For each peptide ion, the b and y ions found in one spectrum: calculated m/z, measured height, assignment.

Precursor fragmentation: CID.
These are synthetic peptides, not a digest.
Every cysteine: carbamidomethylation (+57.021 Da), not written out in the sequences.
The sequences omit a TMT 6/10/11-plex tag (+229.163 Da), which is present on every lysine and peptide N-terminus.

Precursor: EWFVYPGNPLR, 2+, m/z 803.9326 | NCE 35
(288.2030,10) [y2],(359.2128,480) [b1],
(385.2558,90) [y3],(458.2560,70) [y8++],
(499.2987,50) [y4],(531.7902,30) [y9++],
(545.2921,420) [b2],(556.3202,80) [y5],
(624.8298,10) [y10++],(653.3729,729) [y6],
(692.3605,649) [b3],(791.4290,769) [b4],
(816.4363,639) [y7],(915.5047,470) [y8],
(954.4922,999) [b5],(1051.5450,20) [b6],
(1062.5731,669) [y9],(1108.5665,60) [b7],
(1222.6094,360) [b8],(1248.6523,789) [y10],
(1319.6622,10) [b9],(1432.7462,140) [b10]

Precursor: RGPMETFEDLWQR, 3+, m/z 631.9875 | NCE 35
(301.6741,10) [y4++],(303.1775,20) [y2],
(336.1967,30) [b4++],(386.2713,70) [b1],
(400.7180,120) [b5++],(443.2928,20) [b2],
(451.2418,70) [b6++],(489.2568,130) [y3],
(497.2431,60) [y7++],(524.7760,60) [b7++],
(540.3455,20) [b3],(547.7669,20) [y8++],
(589.2973,210) [b8++],(602.3409,509) [y4],
(612.2882,40) [y9++],(646.8108,999) [b9++],
(671.3860,30) [b4],(677.8085,10) [y10++],
(703.3528,230) [b10++],(717.3679,170) [y5],
(754.8456,20) [y12++],(796.3925,90) [b11++],
(800.4286,30) [b5],(846.4105,140) [y6],
(860.4218,130) [b12++],(901.4763,20) [b6],
(993.4789,70) [y7],(1094.5265,60) [y8],
(1292.6143,10) [b9],(1405.6984,10) [b10]

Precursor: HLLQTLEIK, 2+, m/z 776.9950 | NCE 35
(361.2315,10) [b4++],(366.2469,40) [y4++],
(367.2291,519) [b1],(376.2757,569) [y1],
(480.3132,619) [b2],(480.8000,100) [y6++],
(489.3598,589) [y2],(593.3973,569) [b3],
(618.4024,400) [y3],(721.4558,999) [b4],
(731.4865,390) [y4],(822.5035,210) [b5],
(832.5341,539) [y5],(935.5876,190) [b6],
(960.5927,529) [y6],(1064.6301,569) [b7],
(1073.6768,809) [y7],(1177.7142,340) [b8],
(1186.7609,589) [y8]

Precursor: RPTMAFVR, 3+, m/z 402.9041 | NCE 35
(175.1190,360) [y1],(193.6393,130) [b1++],
(211.1315,20) [y3++],(242.1657,30) [b2++],
(246.6501,20) [y4++],(274.1874,160) [y2],
(292.6895,40) [b3++],(312.1703,40) [y5++],
(358.2097,330) [b4++],(386.2713,220) [b1],
(411.2206,30) [y7++],(421.2558,390) [y3],
(467.2625,999) [b6++],(483.3241,30) [b2],
(492.2929,689) [y4],(516.7968,949) [b7++],
(623.3334,210) [y5],(724.3810,40) [y6],
(786.4493,40) [b5],(821.4338,90) [y7],
(933.5178,110) [b6]

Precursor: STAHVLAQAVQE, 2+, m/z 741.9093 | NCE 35
(276.1190,20) [y2],(317.2022,30) [b1],
(375.1874,20) [y3],(418.2499,10) [b2],
(419.7528,40) [b6++],(446.2245,20) [y4],
(455.2714,70) [b7++],(489.2870,10) [b3],
(497.7694,20) [y9++],(519.3007,170) [b8++],
(554.8193,599) [b9++],(574.2831,80) [y5],
(583.8118,30) [y11++],(604.3535,160) [b10++],
(626.3459,50) [b4],(645.3203,50) [y6],
(668.3828,999) [b11++],(725.4144,90) [b5],
(758.4043,20) [y7],(838.4984,80) [b6],
(857.4727,20) [y8],(909.5355,90) [b7],
(994.5316,20) [y9],(1037.5941,50) [b8],
(1108.6312,30) [b9],(1166.6165,50) [y11],
(1207.6996,90) [b10]

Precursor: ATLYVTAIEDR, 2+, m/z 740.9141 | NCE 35
(290.1459,555) [y2],(301.2073,355) [b1],
(302.1585,67) [y5++],(402.2550,533) [b2],
(419.1885,44) [y3],(483.7482,44) [y8++],
(515.3391,755) [b3],(532.2725,200) [y4],
(590.8140,44) [y10++],(603.3097,377) [y5],
(678.4024,888) [b4],(704.3574,644) [y6],
(777.4708,821) [b5],(803.4258,555) [y7],
(878.5185,333) [b6],(949.5556,511) [b7],
(966.4891,999) [y8],(1062.6396,488) [b8],
(1079.5731,333) [y9],(1180.6208,733) [y10],
(1191.6823,710) [b9],(1306.7092,977) [b10]

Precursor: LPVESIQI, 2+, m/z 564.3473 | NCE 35
(260.1605,343) [y2],(343.2543,45) [b1],
(373.2445,45) [y3],(440.3070,30) [b2],
(460.2766,45) [y4],(539.3754,119) [b3],
(589.3192,45) [y5],(668.4180,119) [b4],
(755.4501,209) [b5],(785.4404,75) [y7],
(868.5341,999) [b6],(996.5927,60) [b7]

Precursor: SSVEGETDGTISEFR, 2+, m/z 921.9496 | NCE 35
(317.2022,40) [b1],(322.1874,130) [y2],
(404.2343,80) [b2],(503.3027,110) [b3],
(538.2620,40) [y4],(632.3453,250) [b4],
(651.3461,20) [y5],(689.3668,40) [b5],
(752.3937,10) [y6],(763.8521,20) [y14++],
(809.4152,999) [y7],(818.4093,190) [b6],
(1025.4899,130) [y9],(1034.4840,779) [b8],
(1091.5054,20) [b9],(1154.5323,20) [y10],
(1192.5531,60) [b10],(1211.5538,250) [y11],
(1305.6372,60) [b11],(1340.5964,90) [y12],
(1392.6692,20) [b12],(1439.6649,30) [y13],
(1521.7118,100) [b13],(1526.6969,60) [y14],
(1668.7802,30) [b14]